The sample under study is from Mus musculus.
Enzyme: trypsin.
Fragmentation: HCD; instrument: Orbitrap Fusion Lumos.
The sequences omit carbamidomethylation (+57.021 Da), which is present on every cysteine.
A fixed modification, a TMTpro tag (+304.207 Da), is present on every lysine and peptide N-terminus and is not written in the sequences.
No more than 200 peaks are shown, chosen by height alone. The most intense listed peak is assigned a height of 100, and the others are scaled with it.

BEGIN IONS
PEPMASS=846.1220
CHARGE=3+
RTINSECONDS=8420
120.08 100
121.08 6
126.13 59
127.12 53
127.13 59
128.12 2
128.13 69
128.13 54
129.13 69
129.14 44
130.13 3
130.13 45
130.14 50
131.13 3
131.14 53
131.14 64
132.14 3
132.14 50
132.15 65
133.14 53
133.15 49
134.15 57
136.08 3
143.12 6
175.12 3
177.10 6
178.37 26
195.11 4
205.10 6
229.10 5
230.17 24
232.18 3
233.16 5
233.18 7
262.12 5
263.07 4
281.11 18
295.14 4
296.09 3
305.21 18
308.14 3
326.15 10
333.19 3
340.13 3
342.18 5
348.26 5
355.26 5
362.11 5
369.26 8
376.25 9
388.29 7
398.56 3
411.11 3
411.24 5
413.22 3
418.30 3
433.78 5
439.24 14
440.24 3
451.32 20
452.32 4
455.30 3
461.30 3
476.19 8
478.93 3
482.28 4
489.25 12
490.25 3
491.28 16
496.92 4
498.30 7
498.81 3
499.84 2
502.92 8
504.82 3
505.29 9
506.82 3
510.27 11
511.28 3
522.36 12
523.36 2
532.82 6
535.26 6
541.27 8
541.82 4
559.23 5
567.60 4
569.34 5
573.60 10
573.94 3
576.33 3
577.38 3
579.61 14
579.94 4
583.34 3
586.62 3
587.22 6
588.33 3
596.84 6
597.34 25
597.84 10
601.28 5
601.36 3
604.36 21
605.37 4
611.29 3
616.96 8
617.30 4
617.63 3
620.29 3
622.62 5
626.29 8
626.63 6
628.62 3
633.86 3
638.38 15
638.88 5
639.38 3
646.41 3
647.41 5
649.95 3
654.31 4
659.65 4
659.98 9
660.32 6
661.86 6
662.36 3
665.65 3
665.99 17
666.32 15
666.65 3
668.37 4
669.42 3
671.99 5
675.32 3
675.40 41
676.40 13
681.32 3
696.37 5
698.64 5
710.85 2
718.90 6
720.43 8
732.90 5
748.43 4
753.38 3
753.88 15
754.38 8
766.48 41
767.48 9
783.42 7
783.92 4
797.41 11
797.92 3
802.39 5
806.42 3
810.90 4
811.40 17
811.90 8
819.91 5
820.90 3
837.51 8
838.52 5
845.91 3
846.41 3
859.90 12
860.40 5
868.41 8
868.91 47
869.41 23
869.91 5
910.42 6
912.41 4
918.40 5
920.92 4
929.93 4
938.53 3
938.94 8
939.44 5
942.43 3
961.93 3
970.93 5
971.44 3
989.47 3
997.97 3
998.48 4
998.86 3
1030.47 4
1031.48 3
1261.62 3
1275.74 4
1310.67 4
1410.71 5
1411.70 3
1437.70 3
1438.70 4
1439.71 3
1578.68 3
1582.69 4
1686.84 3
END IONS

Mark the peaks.
y1 +K at 451.32 | y2 +A at 522.36 | y3 +F at 669.42 | y4 +P at 766.48 | y5 +A at 837.51 | y9 at 1275.74 | y9^2 at 638.38 | b1 +A at 376.25 | b2 +D at 491.28 | b3 +L at 604.36 | b4 +A at 675.40 | b9 at 1261.62 | y7-NH3^2 at 532.82 | b7-H3PO4 at 938.53 | b11-H2O at 1437.70 | b11-NH3 at 1438.70 | a1 at 348.26 | a4 at 647.41 | int PPM at 326.15 | int PML at 342.18 | int PPS(+79.97) at 362.11 | int PMLA at 413.22 | int PPML at 439.24 | int PPMLA at 510.27 | int PPS(+79.97)PQ at 587.22 | imm(F) at 120.08 | cleaved tag at 305.21 | reporter at 126.13 | reporter at 127.12 | reporter at 127.13 | reporter at 128.12 | reporter at 128.13 | reporter at 128.13 | reporter at 129.13 | reporter at 129.14 | reporter at 130.13 | reporter at 130.13 | reporter at 130.14 | reporter at 131.13 | reporter at 131.14 | reporter at 131.14 | reporter at 132.14 | reporter at 132.14 | reporter at 132.15 | reporter at 133.14 | reporter at 133.15 | reporter at 134.15 | imm(F) isotope at 121.08 | int PPML isotope at 440.24 | y1 isotope at 452.32 | int PPMLA isotope at 511.28 | y2 isotope at 523.36 | b3 isotope at 605.37 | y9^2 isotope at 638.88 | y9^2 2nd isotope at 639.38 | b4 isotope at 676.40 | y4 isotope at 767.48 | y5 isotope at 838.52 | b11-NH3 isotope at 1439.71

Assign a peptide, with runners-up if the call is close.
ADLAPPS(+79.97)PQPPMLAPFAK
Assignment confidence: 99%

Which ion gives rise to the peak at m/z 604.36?
Peak at m/z 604.36, assigned b3: the first 3 residues (ADL), charge 1+.

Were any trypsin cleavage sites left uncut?
Zero.